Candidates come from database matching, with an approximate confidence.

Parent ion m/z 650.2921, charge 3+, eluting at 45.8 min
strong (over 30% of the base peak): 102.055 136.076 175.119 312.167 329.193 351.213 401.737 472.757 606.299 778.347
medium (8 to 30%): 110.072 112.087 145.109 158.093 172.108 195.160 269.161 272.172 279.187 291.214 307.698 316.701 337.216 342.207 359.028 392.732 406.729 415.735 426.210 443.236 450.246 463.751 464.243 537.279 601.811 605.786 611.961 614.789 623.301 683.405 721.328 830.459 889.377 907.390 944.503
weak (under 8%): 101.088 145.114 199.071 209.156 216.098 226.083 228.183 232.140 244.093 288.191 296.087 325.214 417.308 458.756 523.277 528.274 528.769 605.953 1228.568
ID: (+144.10)-K(+144.10)ASGS(+79.97)ENEGDYNPGR
P(correct): 75%
Competing matches: (+144.10)-K(+144.10)AS(+79.97)GSENEGDYNPGR (prob. 20%)
Localization is not certain.
From protein: DNA topoisomerase 2-beta (Top2b, Q64511)
Protein's organism: Mus musculus
Precursor neutral mass: 1947.854 Da
Identified fragments, assuming the first: 606.299 (y5); 329.193 (y3); 472.757 (b7-H3PO4^2); 778.347 (y7); 312.167 (y3-NH3); 175.119 (y1); 136.076 (immonium Y); 102.055 (immonium E); 351.213 (b5-H3PO4^2); 443.236 (y4); 721.328 (y6); 415.735 (b6-H3PO4^2); 279.187 (b3-H2O^2); 307.698 (b4-H2O^2); 907.390 (y8); 830.459 (b6-H3PO4); 426.210 (y4-NH3); 623.301 (b10-H3PO4^2); 316.701 (b4^2); 112.087 (immonium R-NH3); 145.109 (tag ion); 944.503 (b7-H3PO4); 537.279 (b8-H3PO4^2); 158.093 (y1-NH3); 889.377 (y8-H2O); 232.140 (y2); 288.191 (b3^2); 417.308 (b1); 226.083 (internal EN-H2O); 209.156 (b1^2); 216.098 (internal ASG); 244.093 (internal EN)

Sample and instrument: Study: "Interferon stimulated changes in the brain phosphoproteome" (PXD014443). This one is from Mus musculus. Urea/thiourea lysis, reduction/alkylation, trypsin digestion, 4-plex iTRAQ labelling, phosphopeptide enrichment into single, multi and non-phosphorylated pools, offline HILIC fractionation (10 fractions), DDA on Q Exactive Plus. Sample conditions: material: primary astrocytes; extract: singly phosphorylated peptides; fraction: 2. Digestion of the proteins employed trypsin.